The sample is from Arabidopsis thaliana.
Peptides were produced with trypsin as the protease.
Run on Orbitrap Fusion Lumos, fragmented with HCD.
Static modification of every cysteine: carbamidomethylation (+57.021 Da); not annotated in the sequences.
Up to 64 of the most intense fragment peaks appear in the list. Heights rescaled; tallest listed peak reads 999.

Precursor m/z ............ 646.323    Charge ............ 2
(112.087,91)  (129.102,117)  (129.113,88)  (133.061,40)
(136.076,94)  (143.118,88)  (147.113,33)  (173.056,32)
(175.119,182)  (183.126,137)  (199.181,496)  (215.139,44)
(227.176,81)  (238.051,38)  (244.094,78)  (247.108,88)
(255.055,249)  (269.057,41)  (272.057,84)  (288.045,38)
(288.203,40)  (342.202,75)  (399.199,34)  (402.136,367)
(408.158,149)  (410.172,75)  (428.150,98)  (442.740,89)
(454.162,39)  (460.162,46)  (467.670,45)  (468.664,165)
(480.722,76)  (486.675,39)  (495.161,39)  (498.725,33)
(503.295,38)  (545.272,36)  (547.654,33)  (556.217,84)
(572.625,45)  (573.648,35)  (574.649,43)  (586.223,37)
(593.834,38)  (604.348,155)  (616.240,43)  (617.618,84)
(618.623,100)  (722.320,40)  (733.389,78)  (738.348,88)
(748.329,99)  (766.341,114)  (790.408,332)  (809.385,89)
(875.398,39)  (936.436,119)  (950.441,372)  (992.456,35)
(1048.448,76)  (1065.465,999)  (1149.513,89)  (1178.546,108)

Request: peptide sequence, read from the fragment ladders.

A precursor at m/z 646.323 with charge 2+ means a neutral mass of 1290.631 Da.

Reading from the C-terminal end, the y series starts at water plus a proton (19.018):
y1 175.119: +156.101 = R
y2 288.203: +113.084 = L/I
y4 503.295: +215.092 = possibly N + T, or Q + S
y5 604.348: +101.053 = T
y6 733.389: +129.041 = E
y7 790.408: +57.019 = G
y8 950.441: +160.033 = C(+57.02)
y9 1065.465: +115.024 = D
y10 1178.546: +113.081 = L/I
Delta mass, final y ion to intact peptide (MH+): 113.09 = L/I

Beginning at a proton (1.007), read the b ions from the N-terminus:
b2 227.176: +226.169 = tentatively L/I + L/I
b3 342.202: +115.026 = D

Result: LLDCGET[215.092 Da]LR, incomplete where a mass is shown. Any L could be I.

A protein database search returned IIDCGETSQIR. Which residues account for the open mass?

215.092 = SQ (calculated 215.091)
Peptide mass: 1290.624 Da (calculated).

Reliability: 99%
Fragment ions: Imm-R-NH3 112.087 | Imm-R 129.113 | y1 175.119 | a2 199.181 | b2 227.176 | y2 288.203 | b3 342.202 | y4 503.295 | y5 604.348 | y6 733.389 | y7 790.408 | y8 950.441 | y9-NH3 1048.448 | y9 1065.465 | y10 1178.546